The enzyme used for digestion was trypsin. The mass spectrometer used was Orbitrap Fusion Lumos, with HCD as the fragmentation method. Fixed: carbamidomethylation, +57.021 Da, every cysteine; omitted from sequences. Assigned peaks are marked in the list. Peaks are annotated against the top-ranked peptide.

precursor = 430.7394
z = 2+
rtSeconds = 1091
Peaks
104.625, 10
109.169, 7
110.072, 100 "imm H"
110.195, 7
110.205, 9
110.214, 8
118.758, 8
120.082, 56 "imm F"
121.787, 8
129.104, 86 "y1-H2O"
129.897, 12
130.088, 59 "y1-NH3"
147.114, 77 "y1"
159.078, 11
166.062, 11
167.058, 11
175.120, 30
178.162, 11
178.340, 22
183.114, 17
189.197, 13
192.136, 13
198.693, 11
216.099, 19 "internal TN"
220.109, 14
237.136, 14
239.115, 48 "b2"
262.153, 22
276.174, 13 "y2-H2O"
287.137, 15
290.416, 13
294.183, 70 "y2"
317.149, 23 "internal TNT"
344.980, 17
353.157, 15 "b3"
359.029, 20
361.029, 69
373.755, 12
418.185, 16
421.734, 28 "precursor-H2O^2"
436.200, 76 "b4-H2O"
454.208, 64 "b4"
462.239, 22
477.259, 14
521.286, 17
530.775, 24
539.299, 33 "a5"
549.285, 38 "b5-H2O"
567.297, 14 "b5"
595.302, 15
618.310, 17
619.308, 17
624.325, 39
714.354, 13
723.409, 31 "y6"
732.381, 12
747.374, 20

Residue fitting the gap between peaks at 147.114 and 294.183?
That is a gap of 147.069, so it matches phenylalanine (F) (residue mass 147.068).

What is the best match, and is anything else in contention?
HTNTIFK, 99%

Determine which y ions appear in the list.
y1, y2 and y6.